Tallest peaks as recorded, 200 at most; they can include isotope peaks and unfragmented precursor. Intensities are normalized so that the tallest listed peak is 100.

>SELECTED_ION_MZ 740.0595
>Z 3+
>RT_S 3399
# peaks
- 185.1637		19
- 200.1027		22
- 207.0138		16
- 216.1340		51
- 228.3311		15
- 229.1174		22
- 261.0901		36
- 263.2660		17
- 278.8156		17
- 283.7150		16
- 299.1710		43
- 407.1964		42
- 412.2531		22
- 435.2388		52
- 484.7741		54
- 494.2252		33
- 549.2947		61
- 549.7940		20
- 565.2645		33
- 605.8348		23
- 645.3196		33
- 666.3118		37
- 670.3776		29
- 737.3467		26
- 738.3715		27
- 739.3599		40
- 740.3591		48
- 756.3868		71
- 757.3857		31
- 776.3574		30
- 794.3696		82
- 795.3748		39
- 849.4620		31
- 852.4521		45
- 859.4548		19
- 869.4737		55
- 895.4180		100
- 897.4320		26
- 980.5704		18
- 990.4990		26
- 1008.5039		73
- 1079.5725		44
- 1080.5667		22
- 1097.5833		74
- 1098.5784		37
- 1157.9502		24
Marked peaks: [(407.1964, "y3 +KEM"), (494.2252, "y4 +S"), (565.2645, "y5 +A"), (666.3118, "y6 +T"), (737.3467, "y7 +A"), (794.3696, "y8 +G"), (895.4180, "y9 +T"), (1008.5039, "y10 +I"), (200.1027, "b2 +QA"), (299.1710, "b3 +V"), (412.2531, "b4 +I"), (756.3868, "b7 +TNE"), (869.4737, "b8 +L"), (1097.5833, "b10 +VE"), (261.0901, "y2-H2O"), (776.3574, "y8-H2O"), (990.4990, "y10-H2O"), (738.3715, "b7-H2O"), (852.4521, "b8-NH3"), (1079.5725, "b10-H2O"), (216.1340, "internal SK"), (229.1174, "internal VE"), (757.3857, "b7 iso1"), (795.3748, "y8 iso1"), (1080.5667, "b10-H2O iso1"), (1098.5784, "b10 iso1")]
Likeliest peptide: QAVITNELVEIITGATASKEM, 99%
Mods: none
Chemical formula: C95H164N24O34S
Error: +0.2 ppm
Backbone bonds with an ion: 14 of 20
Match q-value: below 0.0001
Organism: Chaetomium thermophilum
Order not fixed by the main ion series: Q1-A2, T5-E7, V9-E10, K19-M21

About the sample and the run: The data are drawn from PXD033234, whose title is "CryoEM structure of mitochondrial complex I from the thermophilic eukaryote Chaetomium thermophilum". In terms of species, the sample is from Thermochaetoides thermophila. Conditions of this sample: material: purified mitochondrial complex I. Digestion enzyme: trypsin. Spectra were acquired by HCD fragmentation; the instrument was Orbitrap Fusion Lumos.